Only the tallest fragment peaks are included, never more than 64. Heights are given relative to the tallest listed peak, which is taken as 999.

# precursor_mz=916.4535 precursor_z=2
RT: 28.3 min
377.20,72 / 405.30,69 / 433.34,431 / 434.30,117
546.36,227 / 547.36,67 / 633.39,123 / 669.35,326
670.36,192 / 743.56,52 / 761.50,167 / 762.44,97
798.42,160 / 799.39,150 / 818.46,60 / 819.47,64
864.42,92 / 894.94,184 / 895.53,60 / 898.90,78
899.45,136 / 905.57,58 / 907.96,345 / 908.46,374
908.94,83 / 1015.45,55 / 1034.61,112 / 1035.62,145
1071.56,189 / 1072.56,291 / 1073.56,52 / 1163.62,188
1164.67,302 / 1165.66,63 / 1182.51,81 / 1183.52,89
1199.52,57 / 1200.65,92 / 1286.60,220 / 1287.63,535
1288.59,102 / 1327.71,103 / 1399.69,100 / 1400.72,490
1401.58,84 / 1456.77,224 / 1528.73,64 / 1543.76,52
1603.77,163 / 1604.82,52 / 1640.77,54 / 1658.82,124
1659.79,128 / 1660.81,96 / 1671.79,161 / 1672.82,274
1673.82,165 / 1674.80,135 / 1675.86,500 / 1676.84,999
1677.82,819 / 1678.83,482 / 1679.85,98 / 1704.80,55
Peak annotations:
377.20 y3 +TTR
669.35 y5 +YE
798.42 y6 +E
1071.56 y9 +GSE
1199.52 y10 +Q
1286.60 y11 +S
1399.69 y12 +L
433.34 b1 +[+304.2071]-Q
546.36 b2 +L
633.39 b3 +S
761.50 b4 +Q
818.46 b5 +G
905.57 b6 +S
1034.61 b7 +E
1163.62 b8 +E
1182.51 y10-NH3
743.56 b4-H2O
1640.77 b12-NH3
405.30 a1
1528.73 a11
434.30 b1 iso1
547.36 b2 iso1
762.44 b4 iso1
Best candidate: [+304.2071]-QLSQGSEEYETTR, 0.99
Modifications: a TMTpro tag on the N-terminus; Elemental formula: C70[13C]7H123N19[15N]2O30; Theoretical neutral mass: 1830.8920 Da; Error: +0.2 ppm; Bonds covered: 9 of 12; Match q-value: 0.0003; Taxon: Homo sapiens; Residues the ladder does not order: Y9-E10, T11-R13

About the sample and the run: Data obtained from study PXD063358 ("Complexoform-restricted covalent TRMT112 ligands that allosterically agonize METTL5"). This one is from Homo sapiens. Sample conditions: strain: Ramos; material: cells; extract: streptavidin enrichment of probe-labelled proteins (protein-directed ABPP); method: TMT multiplex, MS3, Orbitrap; multiplexed conditions: DMSO or competitors FWG-1A, FWG-1B, FWG-2A, FWG-2B (50 µM, 3 h) followed by alkyne probes FWG-3A, FWG-3B, FWG-4A, FWG-4B (10 µM, 1 h); fraction: 03. Digestion enzyme: trypsin. Fragmented by CID. Fragment tolerance: 0.5 m/z.